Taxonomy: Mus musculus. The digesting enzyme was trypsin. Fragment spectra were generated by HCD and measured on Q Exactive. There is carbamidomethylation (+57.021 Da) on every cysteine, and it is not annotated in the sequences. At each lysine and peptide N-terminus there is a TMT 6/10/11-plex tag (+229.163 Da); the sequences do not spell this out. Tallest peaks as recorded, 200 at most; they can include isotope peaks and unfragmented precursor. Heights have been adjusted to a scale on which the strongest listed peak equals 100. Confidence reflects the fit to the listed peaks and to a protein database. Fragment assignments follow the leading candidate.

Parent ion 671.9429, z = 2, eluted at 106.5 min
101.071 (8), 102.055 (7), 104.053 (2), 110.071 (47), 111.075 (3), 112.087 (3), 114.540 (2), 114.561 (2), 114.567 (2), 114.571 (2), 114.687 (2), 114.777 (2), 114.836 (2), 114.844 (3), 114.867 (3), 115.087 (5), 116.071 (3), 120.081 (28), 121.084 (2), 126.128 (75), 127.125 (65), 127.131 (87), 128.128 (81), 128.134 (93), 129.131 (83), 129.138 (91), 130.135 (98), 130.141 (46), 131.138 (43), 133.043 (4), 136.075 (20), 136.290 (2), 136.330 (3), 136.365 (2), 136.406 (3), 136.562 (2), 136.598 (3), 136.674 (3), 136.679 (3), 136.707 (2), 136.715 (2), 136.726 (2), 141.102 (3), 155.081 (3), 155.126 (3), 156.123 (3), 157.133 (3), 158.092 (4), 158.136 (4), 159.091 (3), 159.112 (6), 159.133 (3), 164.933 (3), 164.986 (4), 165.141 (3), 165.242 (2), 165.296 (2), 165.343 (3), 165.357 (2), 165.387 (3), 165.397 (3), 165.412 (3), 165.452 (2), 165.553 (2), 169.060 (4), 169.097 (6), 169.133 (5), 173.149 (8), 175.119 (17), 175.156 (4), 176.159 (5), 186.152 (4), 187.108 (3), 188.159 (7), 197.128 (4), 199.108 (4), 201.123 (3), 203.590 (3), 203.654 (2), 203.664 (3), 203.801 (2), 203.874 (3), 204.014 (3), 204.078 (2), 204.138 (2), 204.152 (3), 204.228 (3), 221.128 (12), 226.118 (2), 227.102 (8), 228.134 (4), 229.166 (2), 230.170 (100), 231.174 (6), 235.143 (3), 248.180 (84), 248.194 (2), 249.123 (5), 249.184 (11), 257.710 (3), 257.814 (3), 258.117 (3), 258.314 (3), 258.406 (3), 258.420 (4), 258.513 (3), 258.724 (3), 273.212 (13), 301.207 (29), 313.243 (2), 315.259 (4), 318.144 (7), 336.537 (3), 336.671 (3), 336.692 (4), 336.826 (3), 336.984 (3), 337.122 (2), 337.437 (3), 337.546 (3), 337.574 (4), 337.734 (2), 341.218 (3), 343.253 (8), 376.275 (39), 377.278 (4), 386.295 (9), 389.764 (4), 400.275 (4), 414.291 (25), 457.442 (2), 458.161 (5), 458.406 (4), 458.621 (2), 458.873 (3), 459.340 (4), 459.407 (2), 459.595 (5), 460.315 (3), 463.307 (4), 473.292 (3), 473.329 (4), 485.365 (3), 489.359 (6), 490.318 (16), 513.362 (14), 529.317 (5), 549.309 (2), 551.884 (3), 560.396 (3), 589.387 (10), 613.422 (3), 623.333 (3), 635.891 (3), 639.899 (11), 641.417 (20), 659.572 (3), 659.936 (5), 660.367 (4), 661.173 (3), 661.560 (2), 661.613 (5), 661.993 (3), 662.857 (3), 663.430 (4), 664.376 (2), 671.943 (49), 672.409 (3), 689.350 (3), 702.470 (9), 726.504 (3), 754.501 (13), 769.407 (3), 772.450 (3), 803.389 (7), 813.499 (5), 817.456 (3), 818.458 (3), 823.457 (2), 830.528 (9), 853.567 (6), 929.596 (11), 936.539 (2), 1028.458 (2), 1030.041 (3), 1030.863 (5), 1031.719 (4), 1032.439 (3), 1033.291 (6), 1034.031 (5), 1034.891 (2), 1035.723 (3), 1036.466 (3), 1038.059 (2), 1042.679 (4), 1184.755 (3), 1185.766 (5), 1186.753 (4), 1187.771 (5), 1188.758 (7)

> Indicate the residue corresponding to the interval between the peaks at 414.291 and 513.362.
The gap amounts to 99.071; the matching residue is valine (V) at residue mass 99.068.

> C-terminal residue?
K (lysine).

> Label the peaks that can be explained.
[(376.275, "y_1"), (490.318, "y_2"), (589.387, "y_3"), (702.470, "y_4"), (830.528, "y_5"), (929.596, "y_6"), (1042.679, "y_7"), (301.207, "b_1"), (414.291, "b_2"), (513.362, "b_3"), (641.417, "b_4"), (754.501, "b_5"), (853.567, "b_6"), (473.292, "y_2-NH3"), (813.499, "y_5-NH3"), (273.212, "a_1"), (386.295, "a_2"), (485.365, "a_3"), (613.422, "a_4"), (726.504, "a_5"), (663.430, "precursor-NH3++"), (671.943, "precursor++"), (341.218, "internal IVQ"), (101.071, "immonium Q"), (230.170, "intact tag"), (126.128, "reporter"), (127.125, "reporter"), (127.131, "reporter"), (128.128, "reporter"), (128.134, "reporter"), (129.131, "reporter"), (129.138, "reporter"), (130.135, "reporter"), (130.141, "reporter"), (131.138, "reporter"), (231.174, "intact tag iso1"), (377.278, "y_1 iso1")]

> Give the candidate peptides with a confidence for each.
* AIVQLVNK (0.99)